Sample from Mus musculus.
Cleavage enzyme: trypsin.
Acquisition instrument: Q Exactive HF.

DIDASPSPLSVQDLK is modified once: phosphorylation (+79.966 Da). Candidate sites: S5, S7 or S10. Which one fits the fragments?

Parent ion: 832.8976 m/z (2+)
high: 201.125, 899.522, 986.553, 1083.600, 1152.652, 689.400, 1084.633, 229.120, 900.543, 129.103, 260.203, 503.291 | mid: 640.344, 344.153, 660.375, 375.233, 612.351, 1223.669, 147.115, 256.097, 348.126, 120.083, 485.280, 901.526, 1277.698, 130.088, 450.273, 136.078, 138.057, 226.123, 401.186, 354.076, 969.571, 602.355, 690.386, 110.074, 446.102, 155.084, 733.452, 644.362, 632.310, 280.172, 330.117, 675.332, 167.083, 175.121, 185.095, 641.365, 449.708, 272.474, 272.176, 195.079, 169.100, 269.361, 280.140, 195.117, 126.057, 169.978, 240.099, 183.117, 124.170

Placement on S5 fits y9 at 986.553 and y10 at 1083.600; placement on S7 does not. The modification must be on S5, not on S10, to fit y8 at 899.522, y9 at 986.553 and y10 at 1083.600. Assigned site S5: DIDAS[+79.9663]PSPLSVQDLK.

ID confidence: very high, 99%
Annotated peaks: 129.10 y1-H2O | 130.09 y1-NH3 | 147.12 y1 | 201.13 a2 | 229.12 b2 | 260.20 y2 | 344.15 b3 | 375.23 y3 | 450.27 y8 2+ | 485.28 y4-H2O | 503.29 y4 | 602.36 y5 | 612.35 y12-H3PO4 2+ | 689.40 y6 | 899.52 y8 | 986.55 y9 | 1083.60 y10 | 1152.65 y11-H3PO4 | 1223.67 y12-H3PO4